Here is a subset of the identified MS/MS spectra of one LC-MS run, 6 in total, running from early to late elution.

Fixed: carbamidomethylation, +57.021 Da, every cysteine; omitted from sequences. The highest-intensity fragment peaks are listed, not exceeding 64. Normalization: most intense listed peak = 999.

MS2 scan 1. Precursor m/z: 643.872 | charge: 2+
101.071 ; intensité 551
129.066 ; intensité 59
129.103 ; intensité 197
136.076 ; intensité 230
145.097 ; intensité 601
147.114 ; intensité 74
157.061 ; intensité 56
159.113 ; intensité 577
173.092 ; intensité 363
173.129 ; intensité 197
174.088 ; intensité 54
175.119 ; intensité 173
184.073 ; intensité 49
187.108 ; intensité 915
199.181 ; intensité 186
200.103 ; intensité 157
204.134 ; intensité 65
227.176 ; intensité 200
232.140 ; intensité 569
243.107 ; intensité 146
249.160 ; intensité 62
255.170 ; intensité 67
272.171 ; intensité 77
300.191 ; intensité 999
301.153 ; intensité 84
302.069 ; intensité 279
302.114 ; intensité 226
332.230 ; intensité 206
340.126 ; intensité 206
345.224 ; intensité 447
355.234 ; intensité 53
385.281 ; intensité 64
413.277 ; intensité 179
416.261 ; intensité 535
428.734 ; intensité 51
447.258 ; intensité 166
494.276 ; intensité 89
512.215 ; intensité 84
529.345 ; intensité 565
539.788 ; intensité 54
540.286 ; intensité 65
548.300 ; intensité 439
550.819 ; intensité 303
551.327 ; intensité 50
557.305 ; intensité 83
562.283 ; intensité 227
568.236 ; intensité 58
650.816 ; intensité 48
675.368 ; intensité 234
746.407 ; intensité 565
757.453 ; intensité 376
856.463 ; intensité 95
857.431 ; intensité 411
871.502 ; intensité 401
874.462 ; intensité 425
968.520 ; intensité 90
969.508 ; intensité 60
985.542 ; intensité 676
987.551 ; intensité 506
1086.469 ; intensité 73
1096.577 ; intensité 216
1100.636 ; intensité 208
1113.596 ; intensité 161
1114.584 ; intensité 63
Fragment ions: y1 +K 147.114, y2 +G 204.134, y3 +K 332.230, y4 +D 447.258, y5 +D 562.283, y6 +L 675.368, y7 +A 746.407, y8 +Q 874.462, y9 +L 987.551, y9²⁺ 494.276, y10 +L 1100.636, y10²⁺ 550.819, b2 +SV 187.108, b3 +L 300.191, b4 +L 413.277, y1-H2O 129.103, y8-H2O 856.463, y8-NH3 857.431, y8-H2O²⁺ 428.734, a2 159.113, a4 385.281, internal LLQ 355.234, immonium Q 101.071
Proposed peptide: SVLLQALDDKGK
Match confidence: probable
Molecular formula: C56H99N15O19 | Share of listed intensity explained: 45% | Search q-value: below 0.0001 | Neutral mass: 1285.729 Da
Likely co-fragmented peptide: TAQNNLDLALGR (2+), giving b2 173.092, y1 175.119, y2 232.140, b3 301.153, y3 345.224, y4 416.261, y5 529.345, y7 757.453, y8 871.502, y9 985.542, y10 1113.596

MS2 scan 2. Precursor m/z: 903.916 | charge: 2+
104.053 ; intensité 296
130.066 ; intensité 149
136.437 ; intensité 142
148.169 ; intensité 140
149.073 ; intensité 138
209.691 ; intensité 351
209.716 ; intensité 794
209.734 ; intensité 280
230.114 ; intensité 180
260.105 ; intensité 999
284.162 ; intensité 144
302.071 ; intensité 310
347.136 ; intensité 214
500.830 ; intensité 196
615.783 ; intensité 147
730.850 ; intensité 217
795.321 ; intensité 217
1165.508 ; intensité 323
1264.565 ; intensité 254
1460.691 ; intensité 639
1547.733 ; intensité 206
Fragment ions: y7 795.321, y10 +EQL 1165.508, y11 +V 1264.565, y13 +PV 1460.691, y13²⁺ 730.850, y14 +S 1547.733, b2 +MQ 260.105, b3 +S 347.136, internal SPV 284.162, immonium M 104.053
Proposed peptide: MQSPVVEQLSEEMGDK
Match confidence: probable
Molecular formula: C74H123N19O29S2 | Share of listed intensity explained: 55% | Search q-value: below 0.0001 | Neutral mass: 1805.817 Da

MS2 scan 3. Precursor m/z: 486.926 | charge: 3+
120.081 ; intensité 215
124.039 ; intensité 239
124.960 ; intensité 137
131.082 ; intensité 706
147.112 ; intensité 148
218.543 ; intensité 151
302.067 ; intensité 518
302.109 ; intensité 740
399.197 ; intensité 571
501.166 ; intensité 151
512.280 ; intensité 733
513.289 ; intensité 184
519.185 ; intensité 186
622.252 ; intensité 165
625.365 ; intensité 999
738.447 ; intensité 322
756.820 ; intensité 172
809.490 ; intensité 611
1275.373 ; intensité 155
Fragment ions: y1 +K 147.112, y3 +HD 399.197, y4 +L 512.280, y5 +L 625.365, y6 +L 738.447, y7 +A 809.490, b6-H2O 519.185, a2 131.082
Proposed peptide: GTGM(+15.99)SSLALLLHDK
Match confidence: probable
Molecular formula: C62H107N17O21S | Share of listed intensity explained: 60% | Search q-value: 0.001 | Neutral mass: 1457.756 Da

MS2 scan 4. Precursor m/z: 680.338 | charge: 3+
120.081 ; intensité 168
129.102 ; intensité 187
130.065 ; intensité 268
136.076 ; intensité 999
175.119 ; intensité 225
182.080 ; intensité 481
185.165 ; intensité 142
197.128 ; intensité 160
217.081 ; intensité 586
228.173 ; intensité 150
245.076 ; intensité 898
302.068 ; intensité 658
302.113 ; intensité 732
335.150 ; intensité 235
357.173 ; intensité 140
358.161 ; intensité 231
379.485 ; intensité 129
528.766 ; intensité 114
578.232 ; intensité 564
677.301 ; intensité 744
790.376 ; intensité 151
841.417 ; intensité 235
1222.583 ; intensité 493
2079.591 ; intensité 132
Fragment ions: y1 +R 175.119, y2 +C 335.150, y4 +NE 578.232, y5 +V 677.301, y6 +L 790.376, y10 1222.583, y14²⁺ 841.417, b2 +DE 245.076, b3 +L 358.161, a2 217.081, immonium Y 136.076
Proposed peptide: DELALM(+15.99)KPTAYLVNECR
Match confidence: confident
Molecular formula: C87H143N23O29S2 | Share of listed intensity explained: 61% | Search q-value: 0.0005 | Neutral mass: 2037.992 Da

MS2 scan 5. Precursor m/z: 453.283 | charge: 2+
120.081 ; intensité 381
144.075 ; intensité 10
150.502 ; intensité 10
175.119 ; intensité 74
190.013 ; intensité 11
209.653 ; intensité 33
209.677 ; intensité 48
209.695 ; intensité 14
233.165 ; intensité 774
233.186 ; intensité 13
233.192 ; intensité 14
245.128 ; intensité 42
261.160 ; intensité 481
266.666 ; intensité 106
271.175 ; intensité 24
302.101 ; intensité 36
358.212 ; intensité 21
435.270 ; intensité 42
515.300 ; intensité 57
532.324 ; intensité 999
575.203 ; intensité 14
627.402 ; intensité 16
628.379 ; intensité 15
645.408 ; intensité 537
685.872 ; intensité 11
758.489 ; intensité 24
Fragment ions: y1 +R 175.119, y3 +FI 435.270, y4 +P 532.324, y4²⁺ 266.666, y5 +I 645.408, y6 +I 758.489, b2 +FI 261.160, y2-NH3 271.175, y4-NH3 515.300, y5-NH3 628.379, a2 233.165, internal PF 245.128, internal IPF 358.212, immonium F 120.081
Proposed peptide: FIIPFIR
Match confidence: confident
Molecular formula: C47H72N10O8 | Share of listed intensity explained: 94% | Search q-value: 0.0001 | Neutral mass: 904.551 Da

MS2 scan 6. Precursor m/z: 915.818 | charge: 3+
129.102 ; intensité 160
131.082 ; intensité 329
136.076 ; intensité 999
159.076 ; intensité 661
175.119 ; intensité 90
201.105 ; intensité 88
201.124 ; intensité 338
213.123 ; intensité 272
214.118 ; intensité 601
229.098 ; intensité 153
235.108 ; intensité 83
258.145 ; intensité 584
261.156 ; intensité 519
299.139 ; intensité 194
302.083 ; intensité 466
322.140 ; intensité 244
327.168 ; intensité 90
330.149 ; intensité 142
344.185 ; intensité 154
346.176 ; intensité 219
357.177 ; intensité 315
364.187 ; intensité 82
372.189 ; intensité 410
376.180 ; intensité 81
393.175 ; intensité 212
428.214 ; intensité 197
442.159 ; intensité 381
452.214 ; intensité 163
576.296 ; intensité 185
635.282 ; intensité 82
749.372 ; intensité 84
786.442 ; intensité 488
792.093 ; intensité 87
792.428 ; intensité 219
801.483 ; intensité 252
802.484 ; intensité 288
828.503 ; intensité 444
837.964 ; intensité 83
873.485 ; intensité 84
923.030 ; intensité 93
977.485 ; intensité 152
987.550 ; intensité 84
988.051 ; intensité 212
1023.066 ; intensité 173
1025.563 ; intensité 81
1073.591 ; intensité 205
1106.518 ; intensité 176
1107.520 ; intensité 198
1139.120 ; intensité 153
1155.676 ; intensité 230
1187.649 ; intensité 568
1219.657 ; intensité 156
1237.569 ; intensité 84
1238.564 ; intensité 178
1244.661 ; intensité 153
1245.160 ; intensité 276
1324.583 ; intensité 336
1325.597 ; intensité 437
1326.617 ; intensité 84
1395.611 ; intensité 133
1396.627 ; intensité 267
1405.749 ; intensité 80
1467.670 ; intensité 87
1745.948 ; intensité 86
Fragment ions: y2 +NK 261.156, y2²⁺ 131.082, y3 +D 376.180, y5 +SL 576.296, y7 +PL 786.442, y10 +LQK 1155.676, y15²⁺ 837.964, y16²⁺ +A 873.485, y17²⁺ +V 923.030, y18²⁺ +E 987.550, y19²⁺ +A 1023.066, y20²⁺ +T 1073.591, y21²⁺ +M 1139.120, y22²⁺ +P 1187.649, y23²⁺ +N 1244.661, b2 +SA 159.076, b3 +V 258.145, b4 +N 372.189, y1-H2O 129.102, y9-NH3 1025.563, b5-NH3 452.214, internal PMT 330.149, y23²⁺ isotope 1245.160
Proposed peptide: SAVNPMTAEVAAFTSILQKPLSLDNK
Match confidence: confident
Molecular formula: C121H201N31O39S | Share of listed intensity explained: 39% | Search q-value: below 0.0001 | Neutral mass: 2744.432 Da

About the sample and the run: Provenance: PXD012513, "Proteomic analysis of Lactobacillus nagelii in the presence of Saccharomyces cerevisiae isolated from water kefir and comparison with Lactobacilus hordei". Recorded for this sample: organism: Liquorilactobacillus hordei; strain: TMW 1.1822; material: whole culture cells; treatment: none (single culture); time: 10 hour; medium: water kefir medium. Digestion of the proteins employed trypsin. For these measurements the instrument was Q Exactive HF and fragmentation was done by HCD.